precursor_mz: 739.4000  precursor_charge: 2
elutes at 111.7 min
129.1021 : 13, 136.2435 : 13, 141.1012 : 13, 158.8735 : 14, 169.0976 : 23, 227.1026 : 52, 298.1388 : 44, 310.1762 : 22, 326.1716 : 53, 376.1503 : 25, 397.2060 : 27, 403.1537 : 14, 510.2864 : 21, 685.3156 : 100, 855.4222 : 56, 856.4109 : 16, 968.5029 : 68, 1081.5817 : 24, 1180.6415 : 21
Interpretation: APEVILGLPYDYK (confident, 99%)
Modifications: none; Explained intensity: 91%; Protein: Protein kinase domain-containing protein (CHLRE_07g337300v5, A0A2K3DKA8); Residues: 1121-1133; Residues whose order the peaks leave open: A1-P2, G7-L8, P9-D11, Y12-K13
Assignments:
y1-H2O: 129.1021
a2: 141.1012
b2: 169.0976
int PE: 227.1026
b3: 298.1388
y2: 310.1762
int PEV: 326.1716
int PYD: 376.1503
b4: 397.2060
b5: 510.2864
y5: 685.3156
y7: 855.4222
y8: 968.5029
y9: 1081.5817
y10: 1180.6415

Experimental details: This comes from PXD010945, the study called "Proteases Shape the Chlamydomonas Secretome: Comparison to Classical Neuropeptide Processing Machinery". Origin (species): Chlamydomonas reinhardtii. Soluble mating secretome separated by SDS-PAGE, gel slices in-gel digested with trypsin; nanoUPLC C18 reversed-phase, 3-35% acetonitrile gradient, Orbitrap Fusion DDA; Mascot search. Recorded for this sample: material: soluble secretome of mating gametes; extract: SDS-PAGE gel slice, tryptic digest. The peptides come from proteins digested with trypsin. Recorded on Orbitrap Fusion.